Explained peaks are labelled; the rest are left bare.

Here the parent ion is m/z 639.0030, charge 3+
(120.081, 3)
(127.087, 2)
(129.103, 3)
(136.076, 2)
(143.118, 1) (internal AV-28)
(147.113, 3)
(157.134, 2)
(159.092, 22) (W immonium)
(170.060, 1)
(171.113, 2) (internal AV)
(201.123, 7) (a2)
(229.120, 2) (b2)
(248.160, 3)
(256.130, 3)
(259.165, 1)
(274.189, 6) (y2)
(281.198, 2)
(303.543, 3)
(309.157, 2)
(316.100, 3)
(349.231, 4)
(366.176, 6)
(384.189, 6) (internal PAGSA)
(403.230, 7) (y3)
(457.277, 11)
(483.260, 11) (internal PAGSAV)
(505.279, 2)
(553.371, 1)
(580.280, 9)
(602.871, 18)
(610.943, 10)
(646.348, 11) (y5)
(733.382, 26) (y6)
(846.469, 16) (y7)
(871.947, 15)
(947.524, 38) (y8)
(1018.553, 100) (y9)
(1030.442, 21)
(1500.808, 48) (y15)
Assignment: DLWPAGSAVATLSKDEVR
Estimated confidence: very strong, 99%
Molecular formula: C84H135N23O28
Monoisotopic mass: 1913.9847 Da

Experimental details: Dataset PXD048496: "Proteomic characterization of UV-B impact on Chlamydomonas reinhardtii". Source species: Chlamydomonas reinhardtii. The study examines how UV-B exposure changes the proteome of the green alga Chlamydomonas reinhardtii, with attention to photoprotection and light-harvesting complex proteins. Cells were exposed to UV-B or kept under a UV-B-blocking filter, both under dim white light, for 16 h, in three biological replicates each. Proteolysis: trypsin. Measurements were performed with Q Exactive HF as the instrument.